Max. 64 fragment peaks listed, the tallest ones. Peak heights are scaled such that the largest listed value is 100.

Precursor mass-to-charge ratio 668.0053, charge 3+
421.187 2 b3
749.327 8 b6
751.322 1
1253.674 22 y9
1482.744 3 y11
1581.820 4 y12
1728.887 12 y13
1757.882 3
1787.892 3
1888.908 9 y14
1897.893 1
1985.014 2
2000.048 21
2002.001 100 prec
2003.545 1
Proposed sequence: IC[+57.0215]FVNDPRPQHK[+86.0368]YNK
Probability: 0.35
Competing matches: another sequence or form - 0.65
Precursor neutral mass: 2000.994 Da

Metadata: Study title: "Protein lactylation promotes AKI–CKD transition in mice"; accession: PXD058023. Sample from Mus musculus. Conditions of this sample: material: kidney. Proteins were proteolysed with trypsin. Acquisition instrument: timsTOF Pro. Note that fragments of known charge are reported as if singly charged.